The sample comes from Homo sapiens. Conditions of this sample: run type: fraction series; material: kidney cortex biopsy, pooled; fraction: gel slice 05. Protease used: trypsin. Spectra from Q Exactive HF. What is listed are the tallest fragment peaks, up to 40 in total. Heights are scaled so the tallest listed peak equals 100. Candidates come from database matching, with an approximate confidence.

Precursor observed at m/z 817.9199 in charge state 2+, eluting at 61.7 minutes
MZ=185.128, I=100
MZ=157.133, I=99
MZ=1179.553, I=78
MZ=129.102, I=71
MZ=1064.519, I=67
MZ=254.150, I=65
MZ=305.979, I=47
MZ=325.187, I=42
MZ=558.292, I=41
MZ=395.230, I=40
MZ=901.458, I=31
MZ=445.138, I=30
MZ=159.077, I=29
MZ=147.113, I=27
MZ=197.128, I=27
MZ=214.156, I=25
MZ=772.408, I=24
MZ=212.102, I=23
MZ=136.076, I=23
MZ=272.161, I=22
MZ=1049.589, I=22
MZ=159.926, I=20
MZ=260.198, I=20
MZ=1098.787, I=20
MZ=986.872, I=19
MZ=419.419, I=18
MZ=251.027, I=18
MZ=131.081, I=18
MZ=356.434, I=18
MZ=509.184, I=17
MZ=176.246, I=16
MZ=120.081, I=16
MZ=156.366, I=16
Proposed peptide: LASALDYETLYTFK, very high, 99%
Formula: C77H115N15O24 | Error: +0.8 ppm | Matched intensity: 68% | Precursor neutral mass: 1633.825 Da
Peak labels:
MZ=185.128, I=100, annotation=b2
MZ=157.133, I=99, annotation=a2
MZ=1179.553, I=78, annotation=y9
MZ=129.102, I=71, annotation=y1-H2O
MZ=1064.519, I=67, annotation=y8
MZ=254.150, I=65, annotation=b3-H2O
MZ=305.979, I=47, annotation=unassigned
MZ=325.187, I=42, annotation=b4-H2O
MZ=558.292, I=41, annotation=y4
MZ=395.230, I=40, annotation=y3
MZ=901.458, I=31, annotation=y7
MZ=445.138, I=30, annotation=unassigned
MZ=159.077, I=29, annotation=internal AS
MZ=147.113, I=27, annotation=y1
MZ=197.128, I=27, annotation=unassigned
MZ=214.156, I=25, annotation=unassigned
MZ=772.408, I=24, annotation=unassigned
MZ=212.102, I=23, annotation=unassigned
MZ=136.076, I=23, annotation=imm. Y
MZ=272.161, I=22, annotation=b3
MZ=1049.589, I=22, annotation=unassigned
MZ=159.926, I=20, annotation=unassigned
MZ=260.198, I=20, annotation=unassigned
MZ=1098.787, I=20, annotation=unassigned
MZ=986.872, I=19, annotation=unassigned
MZ=419.419, I=18, annotation=unassigned
MZ=251.027, I=18, annotation=unassigned
MZ=131.081, I=18, annotation=internal AS-CO
MZ=356.434, I=18, annotation=unassigned
MZ=509.184, I=17, annotation=internal DYET
MZ=176.246, I=16, annotation=unassigned
MZ=120.081, I=16, annotation=imm. F
MZ=156.366, I=16, annotation=unassigned